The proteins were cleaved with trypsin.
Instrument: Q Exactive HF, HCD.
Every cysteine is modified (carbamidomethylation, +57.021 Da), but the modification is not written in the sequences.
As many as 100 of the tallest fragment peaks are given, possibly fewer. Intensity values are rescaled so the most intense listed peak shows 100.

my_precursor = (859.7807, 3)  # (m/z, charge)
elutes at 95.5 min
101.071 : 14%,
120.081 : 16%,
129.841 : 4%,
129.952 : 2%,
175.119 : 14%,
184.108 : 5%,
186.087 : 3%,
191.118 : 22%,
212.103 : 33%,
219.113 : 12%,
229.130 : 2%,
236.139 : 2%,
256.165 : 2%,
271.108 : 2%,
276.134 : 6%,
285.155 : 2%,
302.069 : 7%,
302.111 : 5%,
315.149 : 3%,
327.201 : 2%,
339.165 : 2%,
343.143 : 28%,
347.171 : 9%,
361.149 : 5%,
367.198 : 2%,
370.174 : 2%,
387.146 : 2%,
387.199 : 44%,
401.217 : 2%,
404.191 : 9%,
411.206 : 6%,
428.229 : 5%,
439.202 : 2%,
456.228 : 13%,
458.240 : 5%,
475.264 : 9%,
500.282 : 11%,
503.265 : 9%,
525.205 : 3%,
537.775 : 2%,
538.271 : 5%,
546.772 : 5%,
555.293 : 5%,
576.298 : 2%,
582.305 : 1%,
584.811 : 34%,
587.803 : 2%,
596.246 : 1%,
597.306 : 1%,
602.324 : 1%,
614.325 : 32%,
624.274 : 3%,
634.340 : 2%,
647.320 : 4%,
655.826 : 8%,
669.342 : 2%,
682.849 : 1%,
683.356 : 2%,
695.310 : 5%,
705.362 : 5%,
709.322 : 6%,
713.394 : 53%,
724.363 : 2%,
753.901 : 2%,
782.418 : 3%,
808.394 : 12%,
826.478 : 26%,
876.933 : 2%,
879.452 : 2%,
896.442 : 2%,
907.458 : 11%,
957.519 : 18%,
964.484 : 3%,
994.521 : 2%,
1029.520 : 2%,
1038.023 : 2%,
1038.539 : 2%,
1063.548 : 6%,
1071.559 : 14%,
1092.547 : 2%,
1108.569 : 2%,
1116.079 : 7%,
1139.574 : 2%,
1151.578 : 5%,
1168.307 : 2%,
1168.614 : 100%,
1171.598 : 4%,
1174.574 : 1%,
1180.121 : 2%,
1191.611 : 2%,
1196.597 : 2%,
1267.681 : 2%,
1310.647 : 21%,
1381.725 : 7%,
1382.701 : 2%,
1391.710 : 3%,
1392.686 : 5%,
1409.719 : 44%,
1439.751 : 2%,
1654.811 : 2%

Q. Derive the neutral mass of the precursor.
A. It is 2576.320 Da, since (m/z − 1.00728) × 3 gives that value.

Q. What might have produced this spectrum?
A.
* AFQGVVLAHTDGNVPNMIVNIPDR (99%)

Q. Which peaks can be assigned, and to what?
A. 101.07: immonium Q | 120.08: immonium F | 175.12: y1 | 184.11: internal PN-CO | 186.09: internal QG | 191.12: a2 | 212.10: internal PN | 219.11: b2 | 256.17: internal GVV | 276.13: internal FQ | 285.16: internal QGV | 327.20: internal IVN | 343.14: internal PNM | 347.17: b3 | 370.17: y3-NH3 | 387.20: y3 | 404.19: b4 | 456.23: internal PNMI | 458.24: internal NMIV | 475.26: a5 | 500.28: y4 | 503.27: b5 | 555.29: internal PNMIV | 576.30: y10-NH3++ | 584.81: y10++ | 602.32: b6 | 614.33: y5 | 634.34: y11++ | 647.32: b13-NH3++ | 655.83: b13++ | 669.34: internal PNMIVN | 682.85: y12-NH3++ | 683.36: y12-NH3++ isotope | 705.36: b14++ | 713.39: y6 | 826.48: y7 | 896.44: y16++ | 957.52: y8 | 1029.52: y19-NH3++ | 1071.56: y9 | 1116.08: y21++ | 1139.57: b11 | 1151.58: y10-NH3 | 1168.61: y10 | 1171.60: y22-NH3++ | 1180.12: y22++ | 1196.60: b12 | 1267.68: y11 | 1310.65: b13 | 1381.73: y12 | 1391.71: b14-H2O | 1392.69: b14-NH3 | 1409.72: b14 | 1654.81: y15

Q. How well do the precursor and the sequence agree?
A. Theoretical m/z = 859.7796, thus error = +1.3 ppm.

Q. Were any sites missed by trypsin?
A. The peptide contains none.

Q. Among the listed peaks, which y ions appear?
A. y1, y3, y4, y5, y6, y7, y8, y9, y10, y11, y12, y15, y16, y21 and y22.